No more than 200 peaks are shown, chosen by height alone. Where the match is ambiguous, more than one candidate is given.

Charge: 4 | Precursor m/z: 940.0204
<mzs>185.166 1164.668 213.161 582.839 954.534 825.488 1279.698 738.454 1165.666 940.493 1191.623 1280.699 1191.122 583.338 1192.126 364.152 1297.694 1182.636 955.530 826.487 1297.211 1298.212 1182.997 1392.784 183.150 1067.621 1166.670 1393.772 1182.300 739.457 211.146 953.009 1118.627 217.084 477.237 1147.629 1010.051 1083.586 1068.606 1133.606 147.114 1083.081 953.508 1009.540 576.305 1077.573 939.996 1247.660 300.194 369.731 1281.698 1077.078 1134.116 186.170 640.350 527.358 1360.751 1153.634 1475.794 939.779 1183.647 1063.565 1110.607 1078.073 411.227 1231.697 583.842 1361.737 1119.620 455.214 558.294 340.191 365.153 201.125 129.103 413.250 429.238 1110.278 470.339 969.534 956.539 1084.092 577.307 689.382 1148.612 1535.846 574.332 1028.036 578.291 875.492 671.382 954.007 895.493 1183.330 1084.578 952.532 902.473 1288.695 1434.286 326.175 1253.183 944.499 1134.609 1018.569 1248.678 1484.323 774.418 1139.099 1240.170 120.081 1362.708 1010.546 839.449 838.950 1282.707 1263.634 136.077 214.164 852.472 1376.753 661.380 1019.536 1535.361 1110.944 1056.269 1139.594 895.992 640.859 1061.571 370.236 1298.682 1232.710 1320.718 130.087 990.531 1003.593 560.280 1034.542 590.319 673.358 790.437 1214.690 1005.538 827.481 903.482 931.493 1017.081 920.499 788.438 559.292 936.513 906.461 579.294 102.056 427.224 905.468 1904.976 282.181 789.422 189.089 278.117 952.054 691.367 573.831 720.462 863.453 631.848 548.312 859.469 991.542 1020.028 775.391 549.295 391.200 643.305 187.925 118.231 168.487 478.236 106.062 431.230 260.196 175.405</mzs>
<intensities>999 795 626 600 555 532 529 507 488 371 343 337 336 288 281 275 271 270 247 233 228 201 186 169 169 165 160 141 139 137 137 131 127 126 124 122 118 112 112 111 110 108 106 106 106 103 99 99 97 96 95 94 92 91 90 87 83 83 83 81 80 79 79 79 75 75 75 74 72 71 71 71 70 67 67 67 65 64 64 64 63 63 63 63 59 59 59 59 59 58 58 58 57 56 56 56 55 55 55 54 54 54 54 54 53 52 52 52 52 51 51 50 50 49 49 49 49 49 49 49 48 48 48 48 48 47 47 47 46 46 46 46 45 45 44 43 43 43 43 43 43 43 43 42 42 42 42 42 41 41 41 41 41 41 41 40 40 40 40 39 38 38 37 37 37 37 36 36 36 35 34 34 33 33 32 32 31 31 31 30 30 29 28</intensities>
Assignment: VLSEFLTTNLEDLKSKGLYNVIDPLESPNGPLIK
Probability: 0.99
Mods: none
Calculated mass: 3756.0237 Da
Error: +7.7 ppm
Matched intensity: 64%
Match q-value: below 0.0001
Protein: 8-amino-7-oxononanoate synthase (DEACI_1361, A0A8S0W2I6)
Position in protein: 5-38
Observed mass: 3756.052 Da
Residues the ladder does not order: V1-L2, T8-N9, L13-N20, P28-N29, P31-L32
Peak labels: 102.056 (imm. E); 120.081 (imm. F); 129.103 (y1-H2O); 130.087 (y1-NH3); 136.077 (imm. Y); 147.114 (y1); 183.150 (internal-PL-CO); 185.166 (a2); 186.170 (a2 iso1); 189.089 (internal-SE-CO); 201.125 (internal-LS); 211.146 (internal-PL); 213.161 (b2); 214.164 (b2 iso1); 217.084 (internal-SE); 260.196 (y2); 278.117 (internal-YN); 282.181 (b3-H2O); 300.194 (b3); 326.175 (internal-IDP); 340.191 (internal-PLE); 364.152 (internal-SEF); 365.153 (internal-SEF iso1); 369.731 (y7++); 370.236 (y7++ iso1); 391.200 (internal-LYN); 411.227 (b4-H2O); 413.250 (y8++); 427.224 (internal-PLES); 429.238 (b4); 455.214 (internal-DPLE); 470.339 (y4); 477.237 (internal-LSEF); 478.236 (internal-LSEF iso1); 527.358 (y5); 548.312 (a5); 558.294 (b5-H2O); 559.292 (b5-H2O iso1); 573.831 (y11-H2O++); 574.332 (y11-NH3++); 576.305 (b5); 577.307 (b5 iso1); 582.839 (y11++); 583.338 (y11++ iso1); 583.842 (y11++ iso2); 631.848 (y12-NH3++); 640.350 (y12++); 671.382 (b6-H2O); 689.382 (b6); 738.454 (y7); 739.457 (y7 iso1); 790.437 (b7); 825.488 (y8); 826.487 (y8 iso1); 936.513 (y9-H2O); 954.534 (y9); 955.530 (y9 iso1); 956.539 (y9 iso2); 1005.538 (b9); 1067.621 (y10); 1068.606 (y20-H2O++); 1110.278 (y30+++); 1110.607 (y30+++ iso1); 1110.944 (y30+++ iso2); 1118.627 (b10); 1133.606 (b20++); 1134.116 (b20++ iso1); 1134.609 (b20++ iso2); 1147.629 (y11-NH3); 1164.668 (y11); 1165.666 (y11 iso1); 1166.670 (y11 iso2); 1182.300 (y32+++); 1182.636 (y32+++ iso1); 1247.660 (b11); 1279.698 (y12); 1280.699 (y12 iso1); 1281.698 (y12 iso2); 1282.707 (y12 iso3); 1288.695 (b23-NH3++); 1297.211 (b23++); 1362.708 (b12); 1376.753 (y25++); 1392.784 (y13); 1475.794 (y27-NH3++); 1484.323 (y27++)

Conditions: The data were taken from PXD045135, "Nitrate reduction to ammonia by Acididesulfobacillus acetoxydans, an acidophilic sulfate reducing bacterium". Species: Acididesulfobacillus acetoxydans. Conditions of this sample: strain: DSM 29876; material: cells; medium: anoxic basal medium with glycerol and yeast extract; time: mid-exponential phase; treatment: nitrate as electron acceptor (20 mM nitrate). Enzymatic digestion was performed using trypsin. Spectra were acquired by HCD fragmentation; the instrument was Orbitrap Exploris 480.